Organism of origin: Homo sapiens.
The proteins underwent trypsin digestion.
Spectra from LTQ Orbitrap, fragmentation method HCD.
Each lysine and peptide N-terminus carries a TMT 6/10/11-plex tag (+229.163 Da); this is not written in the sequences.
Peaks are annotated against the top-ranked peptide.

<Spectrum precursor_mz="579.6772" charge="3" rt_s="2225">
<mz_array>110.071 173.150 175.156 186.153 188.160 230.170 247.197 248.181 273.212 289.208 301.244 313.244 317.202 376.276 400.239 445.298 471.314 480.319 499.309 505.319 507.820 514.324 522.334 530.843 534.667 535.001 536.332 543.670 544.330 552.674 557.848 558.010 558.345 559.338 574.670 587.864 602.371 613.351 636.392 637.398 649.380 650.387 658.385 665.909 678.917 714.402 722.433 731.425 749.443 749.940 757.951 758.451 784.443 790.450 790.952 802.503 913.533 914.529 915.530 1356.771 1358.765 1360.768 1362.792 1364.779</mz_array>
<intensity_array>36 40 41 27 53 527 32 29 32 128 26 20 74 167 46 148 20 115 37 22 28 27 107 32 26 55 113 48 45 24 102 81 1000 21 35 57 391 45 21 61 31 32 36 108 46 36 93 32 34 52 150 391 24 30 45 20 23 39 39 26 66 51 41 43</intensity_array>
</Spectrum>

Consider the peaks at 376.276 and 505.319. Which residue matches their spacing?
The separation is 129.043, consistent with glutamate (E) at residue mass 129.043.

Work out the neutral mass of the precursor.
Taking the proton mass 1.00728 off the m/z and then multiplying by 3 gives 1736.010 Da.

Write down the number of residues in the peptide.
The peptide has 9 residues.

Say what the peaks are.
558.345: parent-CH4SO^3; 230.170: cleaved tag; 602.371: y3; 376.276: y1; 289.208: a1; 480.319: y4^2; 522.334: y5-NH3^2; 317.202: b1; 637.398: y7^2; 587.864: y6^2; 400.239: b2-CH4SO; 613.351: b4-CH4SO; 499.309: b3-CH4SO; 714.402: b5-CH4SO; 530.843: y5^2; 505.319: y2; 471.314: y4-H2O^2

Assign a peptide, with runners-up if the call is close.
- SM[+15.9949]VNTKPEK (prob. 99%)

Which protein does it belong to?
Hsp90 co-chaperone Cdc37 (CDC37, Q16543), residues 127 to 135.

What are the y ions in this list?
y1, y2, y3, y4, y5, y6 and y7.

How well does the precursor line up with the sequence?
Error -0.8 ppm vs. calculated m/z 579.6776.